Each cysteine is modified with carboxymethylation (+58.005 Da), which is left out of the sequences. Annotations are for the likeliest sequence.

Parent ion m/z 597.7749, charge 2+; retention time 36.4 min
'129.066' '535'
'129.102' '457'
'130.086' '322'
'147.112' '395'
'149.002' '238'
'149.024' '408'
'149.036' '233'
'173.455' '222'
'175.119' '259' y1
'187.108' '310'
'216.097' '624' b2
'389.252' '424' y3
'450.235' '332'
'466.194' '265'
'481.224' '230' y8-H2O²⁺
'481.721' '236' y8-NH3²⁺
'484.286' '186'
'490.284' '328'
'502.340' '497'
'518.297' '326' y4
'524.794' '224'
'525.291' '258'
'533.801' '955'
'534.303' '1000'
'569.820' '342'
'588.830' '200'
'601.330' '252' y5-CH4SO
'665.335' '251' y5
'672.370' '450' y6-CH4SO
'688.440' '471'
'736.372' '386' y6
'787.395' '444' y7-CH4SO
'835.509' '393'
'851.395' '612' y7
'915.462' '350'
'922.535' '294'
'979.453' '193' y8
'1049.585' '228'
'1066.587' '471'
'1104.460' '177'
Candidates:
  TNQDAM(ox)ETLR: high
Modifications: oxidation on M6
Elemental formula: C46H79N15O20S
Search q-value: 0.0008
From protein: Partitioning defective 3 homolog (PARD3, Q8TEW0)
Position in protein: 654-663

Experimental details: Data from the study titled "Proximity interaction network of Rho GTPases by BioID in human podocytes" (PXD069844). Species: Homo sapiens. Conditions of this sample: material: immortalized podocytes, streptavidin pulldown. Digest: trypsin. Instrument = Orbitrap Fusion.